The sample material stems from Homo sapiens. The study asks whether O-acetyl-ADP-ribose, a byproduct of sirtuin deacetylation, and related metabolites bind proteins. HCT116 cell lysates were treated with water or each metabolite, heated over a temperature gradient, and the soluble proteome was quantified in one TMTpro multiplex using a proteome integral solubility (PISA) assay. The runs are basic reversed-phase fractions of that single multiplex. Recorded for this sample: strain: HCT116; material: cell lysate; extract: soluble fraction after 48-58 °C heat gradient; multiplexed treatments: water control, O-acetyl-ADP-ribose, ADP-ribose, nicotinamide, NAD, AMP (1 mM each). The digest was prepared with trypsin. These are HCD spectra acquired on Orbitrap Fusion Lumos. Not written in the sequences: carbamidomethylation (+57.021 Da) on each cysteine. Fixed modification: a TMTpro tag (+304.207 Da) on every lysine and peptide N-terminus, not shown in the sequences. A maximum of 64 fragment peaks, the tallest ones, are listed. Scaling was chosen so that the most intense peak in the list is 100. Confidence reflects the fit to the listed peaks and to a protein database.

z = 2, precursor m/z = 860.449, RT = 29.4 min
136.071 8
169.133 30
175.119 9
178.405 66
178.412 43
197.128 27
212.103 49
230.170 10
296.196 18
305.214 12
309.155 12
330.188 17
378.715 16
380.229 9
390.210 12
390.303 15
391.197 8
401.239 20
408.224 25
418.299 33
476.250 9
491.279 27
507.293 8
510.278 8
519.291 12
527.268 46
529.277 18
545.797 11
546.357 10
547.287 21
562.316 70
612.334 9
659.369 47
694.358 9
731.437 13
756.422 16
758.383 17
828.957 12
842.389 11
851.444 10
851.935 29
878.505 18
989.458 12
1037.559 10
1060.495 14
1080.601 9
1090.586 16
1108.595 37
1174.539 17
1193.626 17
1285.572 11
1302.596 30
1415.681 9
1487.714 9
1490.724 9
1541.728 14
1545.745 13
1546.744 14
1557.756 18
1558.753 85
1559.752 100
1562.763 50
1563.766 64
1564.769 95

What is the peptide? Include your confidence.
LQNAFWEHGASR (99%)

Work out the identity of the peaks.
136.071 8 none
169.133 30 none
175.119 9 y1
178.405 66 none
178.412 43 none
197.128 27 none
212.103 49 none
230.170 10 none
296.196 18 none
305.214 12 whole tag
309.155 12 none
330.188 17 none
378.715 16 none
380.229 9 none
390.210 12 y4
390.303 15 a1
391.197 8 none
401.239 20 none
408.224 25 none
418.299 33 b1
476.250 9 none
491.279 27 none
507.293 8 none
510.278 8 none
519.291 12 none
527.268 46 y5
529.277 18 none
545.797 11 none
546.357 10 b2
547.287 21 none
562.316 70 none
612.334 9 none
659.369 47 none
694.358 9 b9 2+
731.437 13 b4
756.422 16 none
758.383 17 none
828.957 12 none
842.389 11 y7
851.444 10 parent-H2O 2+
851.935 29 parent-NH3 2+
878.505 18 b5
989.458 12 y8
1037.559 10 none
1060.495 14 y9
1080.601 9 none
1090.586 16 none
1108.595 37 none
1174.539 17 y10
1193.626 17 b7
1285.572 11 y11-NH3
1302.596 30 y11
1415.681 9 none
1487.714 9 none
1490.724 9 none
1541.728 14 none
1545.745 13 none
1546.744 14 none
1557.756 18 none
1558.753 85 none
1559.752 100 none
1562.763 50 none
1563.766 64 none
1564.769 95 none

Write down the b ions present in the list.
b1, b2, b4, b5, b7 and b9.

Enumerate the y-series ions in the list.
y1, y4, y5, y7, y8, y9, y10 and y11.

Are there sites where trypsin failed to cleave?
None.